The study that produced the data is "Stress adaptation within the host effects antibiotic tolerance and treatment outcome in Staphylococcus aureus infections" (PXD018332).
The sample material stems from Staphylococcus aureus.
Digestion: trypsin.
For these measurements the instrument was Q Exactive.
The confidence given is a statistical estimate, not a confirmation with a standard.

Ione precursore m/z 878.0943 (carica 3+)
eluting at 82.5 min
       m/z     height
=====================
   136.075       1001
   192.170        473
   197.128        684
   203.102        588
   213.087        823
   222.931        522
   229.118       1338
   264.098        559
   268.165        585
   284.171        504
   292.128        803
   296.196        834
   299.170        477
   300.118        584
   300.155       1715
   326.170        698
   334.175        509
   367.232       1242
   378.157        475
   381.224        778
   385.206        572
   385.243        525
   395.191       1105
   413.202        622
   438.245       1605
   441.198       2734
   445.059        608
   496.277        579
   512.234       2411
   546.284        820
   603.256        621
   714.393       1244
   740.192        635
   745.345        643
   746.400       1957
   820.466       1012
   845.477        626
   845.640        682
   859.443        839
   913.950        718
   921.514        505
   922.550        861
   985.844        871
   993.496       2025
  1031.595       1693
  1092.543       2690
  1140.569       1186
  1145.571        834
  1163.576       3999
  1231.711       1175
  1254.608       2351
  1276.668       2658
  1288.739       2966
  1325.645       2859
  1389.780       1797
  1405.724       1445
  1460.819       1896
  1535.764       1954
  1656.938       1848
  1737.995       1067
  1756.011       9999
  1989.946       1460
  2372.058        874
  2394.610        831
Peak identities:
mz,ion
136.08,Y immonium
203.10,a2
213.09,b2-18
284.17,y2
300.16,internal IDA
326.17,b3-18
334.18,internal LYG
381.22,y3
438.25,y4
441.20,b4-18
512.23,b5-18
714.39,y6
913.95,y15^2+
1092.54,y9
1145.57,y10-18
1163.58,y10
1276.67,y11
1535.76,y13
1989.95,y16
Potential peptides:
- ETIDAIYYQMQIASQYLYGPHK	0.90
PTMs: none | Formula: C121H178N28O36S | Error: -2.6 ppm | Matched intensity: 34% | Backbone bonds with an ion: 10 of 21 | Measured neutral mass: 2631.261 Da
Apparently also in the isolation window: VPVATGSLTELTVVLEK (2+, m/z 878.51): b2 197.13, b3 296.20, b4 367.23, y9 1031.60, y11 1231.71, y12 1288.74, y13 1389.78, y14 1460.82, y16 1656.94